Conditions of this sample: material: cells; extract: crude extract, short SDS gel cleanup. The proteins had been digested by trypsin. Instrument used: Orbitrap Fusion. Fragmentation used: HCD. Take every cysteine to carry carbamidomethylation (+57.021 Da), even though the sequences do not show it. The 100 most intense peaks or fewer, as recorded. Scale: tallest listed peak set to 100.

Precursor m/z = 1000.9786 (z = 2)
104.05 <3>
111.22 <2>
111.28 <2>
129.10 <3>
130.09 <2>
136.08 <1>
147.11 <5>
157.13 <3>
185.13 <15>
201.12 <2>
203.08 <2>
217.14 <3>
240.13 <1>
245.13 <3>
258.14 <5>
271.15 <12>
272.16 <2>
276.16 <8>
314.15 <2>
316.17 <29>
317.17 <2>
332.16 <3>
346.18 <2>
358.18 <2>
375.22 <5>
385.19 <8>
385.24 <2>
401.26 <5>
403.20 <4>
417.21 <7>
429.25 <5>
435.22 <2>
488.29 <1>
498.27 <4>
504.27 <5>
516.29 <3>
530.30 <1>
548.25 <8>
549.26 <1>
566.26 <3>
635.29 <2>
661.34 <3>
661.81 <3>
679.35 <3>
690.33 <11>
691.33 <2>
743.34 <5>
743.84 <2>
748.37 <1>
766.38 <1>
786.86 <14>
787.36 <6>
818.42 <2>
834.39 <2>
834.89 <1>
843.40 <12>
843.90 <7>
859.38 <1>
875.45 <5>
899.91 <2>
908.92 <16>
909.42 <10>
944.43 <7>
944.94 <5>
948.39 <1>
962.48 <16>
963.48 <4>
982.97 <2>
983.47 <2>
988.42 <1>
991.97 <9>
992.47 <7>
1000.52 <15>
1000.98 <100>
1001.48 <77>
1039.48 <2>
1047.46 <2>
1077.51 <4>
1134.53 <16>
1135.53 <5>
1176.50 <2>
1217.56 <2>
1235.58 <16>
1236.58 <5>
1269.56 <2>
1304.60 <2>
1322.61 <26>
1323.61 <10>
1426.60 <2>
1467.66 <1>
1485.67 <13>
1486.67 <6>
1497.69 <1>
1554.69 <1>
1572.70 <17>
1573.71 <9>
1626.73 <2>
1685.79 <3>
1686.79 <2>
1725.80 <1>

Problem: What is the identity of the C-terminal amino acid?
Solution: Lysine [K].

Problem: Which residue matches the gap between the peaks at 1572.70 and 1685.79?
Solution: A difference of 113.09 is observed; it matches leucine or isoleucine (L/I), residue mass 113.08.

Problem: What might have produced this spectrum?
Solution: IAMLSYSTGDSGKGEEVEK, probability 99%

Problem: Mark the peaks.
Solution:
147.11  y1
276.16  y2
375.22  y3
504.27  y4
690.33  y6
818.42  y7
875.45  y8
962.48  y9
1077.51  y10
1134.53  y11
1235.58  y12
1322.61  y13
661.81  y13++
1485.67  y14
743.34  y14++
1572.70  y15
786.86  y15++
1685.79  y16
843.40  y16++
908.92  y17++
944.43  y18++
185.13  b2
316.17  b3
429.25  b4
516.29  b5
679.35  b6
766.38  b7
1039.48  b10
1497.69  b15
1626.73  b16
1725.80  b17
129.10  y1-H2O
130.09  y1-NH3
258.14  y2-H2O
1217.56  y12-H2O
1304.60  y13-H2O
1467.66  y14-H2O
1554.69  y15-H2O
834.39  y16-H2O++
899.91  y17-H2O++
498.27  b5-H2O
661.34  b6-H2O
748.37  b7-H2O
157.13  a2
401.26  a4
488.29  a5
991.97  parent-H2O++
1000.98  parent++
201.12  int LS
203.08  int AM
217.14  int ML-CO
245.13  int ML
314.15  int MLS-H2O
332.16  int MLS
403.20  int AMLS
104.05  imm(M)
136.08  imm(Y)
317.17  b3 isotope
691.33  y6 isotope
743.84  y14++ isotope
787.36  y15++ isotope
834.89  y16-H2O++ isotope
843.90  y16++ isotope
909.42  y17++ isotope
944.94  y18++ isotope
963.48  y9 isotope
992.47  parent-H2O++ isotope
1001.48  parent++ isotope
1135.53  y11 isotope
1236.58  y12 isotope
1323.61  y13 isotope
1486.67  y14 isotope
1573.71  y15 isotope
1686.79  y16 isotope

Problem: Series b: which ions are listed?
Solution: b2, b3, b4, b5, b6, b7, b10, b15, b16 and b17.